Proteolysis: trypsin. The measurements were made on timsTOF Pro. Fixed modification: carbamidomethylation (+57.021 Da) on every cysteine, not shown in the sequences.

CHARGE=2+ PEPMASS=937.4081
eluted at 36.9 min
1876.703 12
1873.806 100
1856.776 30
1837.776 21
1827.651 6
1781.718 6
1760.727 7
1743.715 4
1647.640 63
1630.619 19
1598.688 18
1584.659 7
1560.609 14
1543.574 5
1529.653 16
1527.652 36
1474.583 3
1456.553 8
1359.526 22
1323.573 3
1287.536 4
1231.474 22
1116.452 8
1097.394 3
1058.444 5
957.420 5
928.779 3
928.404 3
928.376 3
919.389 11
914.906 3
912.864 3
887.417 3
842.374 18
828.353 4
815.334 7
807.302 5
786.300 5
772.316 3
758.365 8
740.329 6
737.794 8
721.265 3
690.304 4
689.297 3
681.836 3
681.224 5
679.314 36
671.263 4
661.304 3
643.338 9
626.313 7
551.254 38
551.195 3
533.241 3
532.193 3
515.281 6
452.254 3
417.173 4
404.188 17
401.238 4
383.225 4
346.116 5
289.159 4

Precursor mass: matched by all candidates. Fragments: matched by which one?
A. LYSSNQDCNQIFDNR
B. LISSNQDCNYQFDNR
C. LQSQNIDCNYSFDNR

B, LISSNQDCNYQFDNR.

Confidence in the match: high
Fragment matches: y2 = 289.159 | b4-H2O = 383.225 | b4 = 401.238 | y3 = 404.188 | internal SSNQ = 417.173 | b5 = 515.281 | y4-H2O = 533.241 | y4 = 551.254 | b6-NH3 = 626.313 | b6 = 643.338 | y5-H2O = 661.304 | y10-H2O(2+) = 671.263 | y5 = 679.314 | b7 = 758.365 | y6 = 842.374 | parent-H2O(2+) = 928.404 | y8 = 1116.452 | y9 = 1231.474 | y10 = 1359.526 | y11-NH3 = 1456.553 | y12-NH3 = 1543.574 | y12 = 1560.609 | y13-NH3 = 1630.619 | y13 = 1647.640 | y14 = 1760.727 | parent = 1873.806